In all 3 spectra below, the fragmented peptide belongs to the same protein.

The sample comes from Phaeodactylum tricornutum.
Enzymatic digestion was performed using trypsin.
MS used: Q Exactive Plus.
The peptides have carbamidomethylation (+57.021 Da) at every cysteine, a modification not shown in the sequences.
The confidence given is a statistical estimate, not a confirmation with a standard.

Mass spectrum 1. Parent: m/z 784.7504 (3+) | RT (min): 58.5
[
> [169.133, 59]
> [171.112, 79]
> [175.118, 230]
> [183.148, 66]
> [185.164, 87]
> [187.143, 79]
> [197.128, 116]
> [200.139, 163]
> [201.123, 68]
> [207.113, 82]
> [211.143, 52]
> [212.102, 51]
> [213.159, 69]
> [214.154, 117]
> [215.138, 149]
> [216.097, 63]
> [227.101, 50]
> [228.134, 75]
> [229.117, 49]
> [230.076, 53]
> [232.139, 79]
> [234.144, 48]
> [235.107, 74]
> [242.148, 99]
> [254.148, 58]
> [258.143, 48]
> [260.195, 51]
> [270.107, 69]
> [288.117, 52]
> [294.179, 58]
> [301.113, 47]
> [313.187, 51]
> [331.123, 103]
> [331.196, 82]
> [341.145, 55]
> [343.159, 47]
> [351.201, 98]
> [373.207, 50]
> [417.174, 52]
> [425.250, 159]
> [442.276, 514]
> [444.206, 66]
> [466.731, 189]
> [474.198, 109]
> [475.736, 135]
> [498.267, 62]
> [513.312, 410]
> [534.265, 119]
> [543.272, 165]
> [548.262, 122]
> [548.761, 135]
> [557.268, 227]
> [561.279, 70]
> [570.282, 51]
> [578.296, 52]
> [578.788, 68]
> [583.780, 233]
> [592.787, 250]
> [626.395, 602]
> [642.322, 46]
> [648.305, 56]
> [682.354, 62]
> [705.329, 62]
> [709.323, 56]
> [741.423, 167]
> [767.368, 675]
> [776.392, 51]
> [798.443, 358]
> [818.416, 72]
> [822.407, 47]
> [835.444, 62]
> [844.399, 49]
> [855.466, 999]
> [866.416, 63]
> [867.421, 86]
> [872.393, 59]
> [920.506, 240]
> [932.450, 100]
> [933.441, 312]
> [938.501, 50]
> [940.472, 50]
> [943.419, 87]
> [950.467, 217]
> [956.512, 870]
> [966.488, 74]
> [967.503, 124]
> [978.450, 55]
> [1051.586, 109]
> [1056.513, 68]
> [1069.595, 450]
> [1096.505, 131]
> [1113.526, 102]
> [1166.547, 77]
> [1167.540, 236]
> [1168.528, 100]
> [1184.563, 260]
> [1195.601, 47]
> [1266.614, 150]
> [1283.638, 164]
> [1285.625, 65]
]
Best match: QLAQHSGLDYAVLTGGDIAPLGR 0.99
Fragment annotation: internal GL at 171.112, y1 at 175.118, internal PL-CO at 183.148, internal VL-CO at 185.164, internal LT-CO at 187.143, internal LT-H2O at 197.128, internal LD-CO at 201.123, internal YA-CO at 207.113, internal PL at 211.143, internal VL at 213.159, a2 at 214.154, internal LT at 215.138, internal TGG at 216.097, internal LD at 229.117, internal GGD at 230.076, y2 at 232.139, internal YA at 235.107, b2 at 242.148, internal SGL at 258.143, b3 at 313.187, internal TGGD at 331.123, internal GGDI at 343.159, y4-NH3 at 425.250, y4 at 442.276, b9-H2O++ at 466.731, b9++ at 475.736, y5 at 513.312, b10-H2O++ at 548.262, b10-H2O++ isotope at 548.761, b10++ at 557.268, b5-NH3 at 561.279, b11-H2O++ at 583.780, b11++ at 592.787, y6 at 626.395, b12++ at 642.322, b6-NH3 at 648.305, b7-NH3 at 705.329, y7 at 741.423, y8 at 798.443, b8-NH3 at 818.416, b8 at 835.444, y9 at 855.466, b9-H2O at 932.450, b9-NH3 at 933.441, y10-H2O at 938.501, b9 at 950.467, y10 at 956.512, y11-H2O at 1051.586, y11 at 1069.595, b10-NH3 at 1096.505, b10 at 1113.526, b11-H2O at 1166.547, b11-NH3 at 1167.540, b11 at 1184.563, b12-NH3 at 1266.614, b12 at 1283.638

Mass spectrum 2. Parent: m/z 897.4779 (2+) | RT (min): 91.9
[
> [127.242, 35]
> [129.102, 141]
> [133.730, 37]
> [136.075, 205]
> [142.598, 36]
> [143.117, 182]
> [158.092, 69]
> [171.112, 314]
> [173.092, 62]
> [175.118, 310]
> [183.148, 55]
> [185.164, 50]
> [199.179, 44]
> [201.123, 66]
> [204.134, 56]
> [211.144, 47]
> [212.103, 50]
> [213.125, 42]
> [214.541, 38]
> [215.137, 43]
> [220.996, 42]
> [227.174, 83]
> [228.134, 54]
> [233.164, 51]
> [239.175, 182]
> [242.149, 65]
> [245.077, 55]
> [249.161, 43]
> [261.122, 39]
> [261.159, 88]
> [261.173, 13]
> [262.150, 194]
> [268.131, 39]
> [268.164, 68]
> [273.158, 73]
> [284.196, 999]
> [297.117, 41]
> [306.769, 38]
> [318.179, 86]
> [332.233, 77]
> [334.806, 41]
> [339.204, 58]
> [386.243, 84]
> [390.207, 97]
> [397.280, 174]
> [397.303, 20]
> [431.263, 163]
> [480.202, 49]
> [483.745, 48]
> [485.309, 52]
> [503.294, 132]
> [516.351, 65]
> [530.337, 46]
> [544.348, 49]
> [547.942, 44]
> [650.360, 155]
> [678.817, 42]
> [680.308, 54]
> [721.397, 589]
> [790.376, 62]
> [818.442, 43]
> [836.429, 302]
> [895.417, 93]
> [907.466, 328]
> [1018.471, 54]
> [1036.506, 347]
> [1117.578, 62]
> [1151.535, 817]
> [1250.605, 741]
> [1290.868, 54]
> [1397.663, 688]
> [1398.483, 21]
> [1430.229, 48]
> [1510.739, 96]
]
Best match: GLLLFVDEADAFLQSR 0.99
Fragment annotation: a2 at 143.117, y1-NH3 at 158.092, b2 at 171.112, y1 at 175.118, internal LL-CO at 199.179, internal LL at 227.174, internal LF-CO at 233.164, internal LQ at 242.149, internal DE at 245.077, internal LF at 261.159, y2 at 262.150, b3 at 284.196, y3 at 390.207, b4 at 397.280, y4 at 503.294, a5 at 516.351, b5 at 544.348, y5 at 650.360, y6 at 721.397, y7 at 836.429, y8 at 907.466, y9 at 1036.506, y10 at 1151.535, y11 at 1250.605, y12 at 1397.663, y13 at 1510.739

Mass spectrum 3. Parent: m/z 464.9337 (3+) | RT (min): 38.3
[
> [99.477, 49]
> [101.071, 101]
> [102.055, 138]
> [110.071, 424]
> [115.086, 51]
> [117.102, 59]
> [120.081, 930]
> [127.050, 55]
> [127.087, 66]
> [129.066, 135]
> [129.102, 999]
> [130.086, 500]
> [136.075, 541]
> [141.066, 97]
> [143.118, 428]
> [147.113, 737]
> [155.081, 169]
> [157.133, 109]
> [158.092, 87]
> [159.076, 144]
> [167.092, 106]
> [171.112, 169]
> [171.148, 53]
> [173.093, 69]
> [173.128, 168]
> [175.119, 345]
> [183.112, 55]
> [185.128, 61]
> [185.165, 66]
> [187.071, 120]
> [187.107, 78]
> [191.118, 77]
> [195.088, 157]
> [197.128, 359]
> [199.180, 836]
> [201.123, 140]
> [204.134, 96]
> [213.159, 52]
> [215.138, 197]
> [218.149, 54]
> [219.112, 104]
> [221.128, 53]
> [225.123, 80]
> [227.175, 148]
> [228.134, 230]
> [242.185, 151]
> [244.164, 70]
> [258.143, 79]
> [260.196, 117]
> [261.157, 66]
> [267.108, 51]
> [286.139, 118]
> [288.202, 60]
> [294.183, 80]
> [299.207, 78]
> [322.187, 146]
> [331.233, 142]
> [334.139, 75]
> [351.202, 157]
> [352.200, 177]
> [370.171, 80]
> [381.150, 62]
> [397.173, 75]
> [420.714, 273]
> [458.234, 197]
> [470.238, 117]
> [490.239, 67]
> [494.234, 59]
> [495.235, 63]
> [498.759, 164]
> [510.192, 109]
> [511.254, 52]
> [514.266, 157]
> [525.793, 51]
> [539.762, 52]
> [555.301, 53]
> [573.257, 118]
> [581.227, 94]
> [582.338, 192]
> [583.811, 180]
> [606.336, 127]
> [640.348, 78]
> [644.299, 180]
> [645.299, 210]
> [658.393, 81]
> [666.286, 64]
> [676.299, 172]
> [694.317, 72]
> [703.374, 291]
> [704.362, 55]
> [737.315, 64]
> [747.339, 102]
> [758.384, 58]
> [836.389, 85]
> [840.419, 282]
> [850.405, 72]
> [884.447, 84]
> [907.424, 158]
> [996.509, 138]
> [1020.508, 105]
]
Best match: ILGIGVHEQDALK 0.99
Fragment annotation: Imm-Q at 101.071, Imm-E at 102.055, Imm-H at 110.071, y1-H2O at 129.102, y1-NH3 at 130.086, y1 at 147.113, a2 at 199.180, b2 at 227.175, internal GIG at 228.134, y2-H2O at 242.185, y2 at 260.196, y3 at 331.233, y7++ at 420.714, internal VHEQ at 494.234, y9++ at 498.759, internal HEQD at 510.192, y10++ at 555.301, y11++ at 583.811, y12++ at 640.348, y7 at 840.419, y9 at 996.509

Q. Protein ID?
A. AAA+ ATPase domain-containing protein (PHATRDRAFT_44478, B7FU93).

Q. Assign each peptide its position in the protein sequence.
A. ILGIGVHEQDALK (290-302), QLAQHSGLDYAVLTGGDIAPLGR (350-372), GLLLFVDEADAFLQSR (391-406).

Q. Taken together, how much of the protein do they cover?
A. Of 549 residues, they cover 52 (9%).